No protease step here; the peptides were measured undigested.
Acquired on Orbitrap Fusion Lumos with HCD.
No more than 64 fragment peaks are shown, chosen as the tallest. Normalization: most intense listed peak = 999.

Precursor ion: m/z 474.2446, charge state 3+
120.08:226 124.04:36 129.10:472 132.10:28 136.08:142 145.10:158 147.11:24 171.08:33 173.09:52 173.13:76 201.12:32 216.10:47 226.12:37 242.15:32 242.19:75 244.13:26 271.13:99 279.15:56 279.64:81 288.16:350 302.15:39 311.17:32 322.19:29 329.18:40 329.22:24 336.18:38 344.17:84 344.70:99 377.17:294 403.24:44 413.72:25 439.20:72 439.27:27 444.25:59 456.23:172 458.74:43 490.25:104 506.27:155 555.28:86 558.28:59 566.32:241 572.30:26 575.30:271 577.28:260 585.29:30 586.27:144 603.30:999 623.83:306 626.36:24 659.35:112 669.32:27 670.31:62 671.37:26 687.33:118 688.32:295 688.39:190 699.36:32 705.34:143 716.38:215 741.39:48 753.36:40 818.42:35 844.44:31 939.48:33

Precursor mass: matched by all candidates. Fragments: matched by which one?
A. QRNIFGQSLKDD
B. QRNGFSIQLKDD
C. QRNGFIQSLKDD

Candidate C. Match counts for b and y ions: 7 for A, 6 for B and 10 for C.

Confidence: 99%
Identified fragments:
377.17,y3
490.25,y4
577.28,y5
705.34,y6
818.42,y7
456.23,b4
603.30,b5
302.15,b5^2+
716.38,b6
844.44,b7
687.33,y6-H2O
688.32,y6-NH3
344.17,y6-H2O^2+
439.20,b4-NH3
585.29,b5-H2O
586.27,b5-NH3
699.36,b6-NH3
413.72,b7-H2O^2+
575.30,a5
688.39,a6
173.13,int SL-CO
201.12,int SL
216.10,int QS
242.15,int IQ
242.19,int LK
244.13,int KD
311.17,int IQS-H2O
329.18,int IQS
329.22,int SLK
444.25,int SLKD
120.08,imm(F)